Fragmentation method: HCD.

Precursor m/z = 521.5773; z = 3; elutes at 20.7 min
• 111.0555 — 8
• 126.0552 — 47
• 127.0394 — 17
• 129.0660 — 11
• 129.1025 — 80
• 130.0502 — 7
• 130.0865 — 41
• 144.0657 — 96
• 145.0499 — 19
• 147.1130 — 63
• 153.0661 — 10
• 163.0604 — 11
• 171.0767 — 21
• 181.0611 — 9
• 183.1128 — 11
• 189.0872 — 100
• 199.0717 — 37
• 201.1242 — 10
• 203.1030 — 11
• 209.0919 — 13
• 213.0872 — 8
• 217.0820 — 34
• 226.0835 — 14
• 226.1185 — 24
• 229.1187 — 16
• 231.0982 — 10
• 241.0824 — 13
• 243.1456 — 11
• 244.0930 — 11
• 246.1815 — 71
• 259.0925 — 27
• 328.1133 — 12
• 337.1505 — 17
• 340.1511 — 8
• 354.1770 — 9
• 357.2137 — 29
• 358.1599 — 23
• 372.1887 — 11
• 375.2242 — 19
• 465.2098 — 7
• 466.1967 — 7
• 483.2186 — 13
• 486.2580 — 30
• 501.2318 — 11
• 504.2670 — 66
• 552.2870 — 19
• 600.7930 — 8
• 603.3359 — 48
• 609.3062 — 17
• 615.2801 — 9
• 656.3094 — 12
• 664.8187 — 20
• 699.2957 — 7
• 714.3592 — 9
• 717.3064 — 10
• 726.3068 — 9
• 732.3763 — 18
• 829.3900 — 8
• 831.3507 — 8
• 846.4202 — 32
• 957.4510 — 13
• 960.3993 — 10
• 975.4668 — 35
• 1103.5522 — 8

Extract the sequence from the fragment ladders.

The precursor ion (m/z 521.5773, charge 3+) has a neutral mass of 1561.710 Da.

The y-ion series, read from the C-terminus, with a start of 19.018 (water plus a proton):
y1 147.1130: +128.0952 = K
y2 246.1815: +99.0685 = V
y3 375.2242: +129.0427 = E
y4 504.2670: +129.0428 = E
y5 603.3359: +99.0689 = V
y6 732.3763: +129.0404 = E
y7 846.4202: +114.0439 = N
y8 975.4668: +129.0466 = E
y9 1103.5522: +128.0854 = K
MH+ minus the last y ion: 459.17 = a gap, not read here

We read the b series from the N-terminus, starting from a proton (1.007):
b2 217.0820: +216.0747 = possibly D + T, or E + S (order not shown)
b(n) 717.3064: +500.2244 = a gap, not read here
b(n) 831.3507: +114.0443 = N
b(n) 960.3993: +129.0486 = E

Given the precursor mass, the b ion at 217.0820 and the y ion at 1103.5522 break bonds that are 243.09 apart: possibly D + Q, or E + N, or G + W (order not shown)

Combined: [gap 216.0747][gap 243.09]KENEVEEVK. These steps give only the mass of each gap.

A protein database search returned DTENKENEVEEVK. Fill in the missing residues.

216.0747 Da is DT, whose residues add up to 216.075.
243.09 Da is EN, whose residues add up to 243.086.
Its calculated mass is 1561.711 Da, and the precursor gives 1561.710.

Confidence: 0.99
Assignments: 147.1130 -> y(1) | 246.1815 -> y(2) | 375.2242 -> y(3) | 504.2670 -> y(4) | 603.3359 -> y(5) | 732.3763 -> y(6) | 846.4202 -> y(7) | 975.4668 -> y(8) | 1103.5522 -> y(9) | 552.2870 -> y(9)++ | 609.3062 -> y(10)++ | 217.0820 -> b(2) | 717.3064 -> b(6) | 831.3507 -> b(7) | 960.3993 -> b(8) | 129.1025 -> y(1)-H2O | 130.0865 -> y(1)-NH3 | 357.2137 -> y(3)-H2O | 486.2580 -> y(4)-H2O | 829.3900 -> y(7)-NH3 | 957.4510 -> y(8)-H2O | 600.7930 -> y(10)-NH3++ | 664.8187 -> y(11)-H2O++ | 199.0717 -> b(2)-H2O | 328.1133 -> b(3)-H2O | 699.2957 -> b(6)-H2O | 189.0872 -> a(2) | 201.1242 -> internal-EV-CO | 203.1030 -> internal-TE-CO | 213.0872 -> internal-TE-H2O | 226.0835 -> internal-EN-H2O | 229.1187 -> internal-EV | 231.0982 -> internal-TE | 241.0824 -> internal-EE-H2O | 243.1456 -> internal-NK | 244.0930 -> internal-EN | 259.0925 -> internal-EE | 340.1511 -> internal-EVE-H2O | 354.1770 -> internal-ENK-H2O | 358.1599 -> internal-EVE | 372.1887 -> internal-ENK | 501.2318 -> internal-ENKE